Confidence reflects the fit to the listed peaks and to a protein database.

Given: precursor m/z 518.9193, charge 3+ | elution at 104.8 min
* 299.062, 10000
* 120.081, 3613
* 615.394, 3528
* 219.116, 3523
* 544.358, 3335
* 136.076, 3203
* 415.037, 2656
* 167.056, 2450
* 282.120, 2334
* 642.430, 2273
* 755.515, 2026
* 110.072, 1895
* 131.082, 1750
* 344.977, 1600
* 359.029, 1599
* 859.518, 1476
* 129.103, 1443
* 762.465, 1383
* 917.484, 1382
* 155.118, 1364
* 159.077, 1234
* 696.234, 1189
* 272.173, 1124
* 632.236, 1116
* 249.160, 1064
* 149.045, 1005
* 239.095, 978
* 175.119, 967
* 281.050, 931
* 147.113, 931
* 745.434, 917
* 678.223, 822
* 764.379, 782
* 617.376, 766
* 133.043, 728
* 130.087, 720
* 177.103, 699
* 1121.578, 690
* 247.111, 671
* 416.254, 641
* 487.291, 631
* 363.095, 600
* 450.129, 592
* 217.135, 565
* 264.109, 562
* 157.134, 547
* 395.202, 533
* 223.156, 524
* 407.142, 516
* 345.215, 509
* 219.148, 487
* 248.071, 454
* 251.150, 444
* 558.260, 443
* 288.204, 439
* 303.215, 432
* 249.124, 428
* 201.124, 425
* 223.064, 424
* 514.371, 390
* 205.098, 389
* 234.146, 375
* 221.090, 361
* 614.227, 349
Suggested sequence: M(ox)VC(cam)SDSPFAGALRK (99%)
Mods: oxidation on M1 and carbamidomethylation on C3; Calculated mass: 1553.7330 Da; Explained intensity: 33%; Species: Homo sapiens; Precursor neutral mass: 1553.736 Da
Peak labels:
| m/z | ion |
|---|---|
| 147.113 | y1 |
| 303.215 | y2 |
| 544.358 | y5 |
| 615.394 | y6 |
| 762.465 | y7 |
| 859.518 | y8 |
| 247.111 | b2 |
| 407.142 | b3 |
| 696.234 | b6 |
| 129.103 | y1-H2O |
| 130.087 | y1-NH3 |
| 745.434 | y7-NH3 |
| 632.236 | b6-CH4SO |
| 678.223 | b6-H2O |
| 219.116 | a2 |
| 363.095 | int. C(cam)SD |
| 450.129 | int. C(cam)SDS |
| 120.081 | immonium F |
| 133.043 | immonium C(cam) |

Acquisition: The sample is from Homo sapiens. Sample details: strain: HEK293T; material: cells; method: Q Exactive, data-dependent MS/MS. Digestion enzyme: trypsin. Note that fragmentation was by HCD.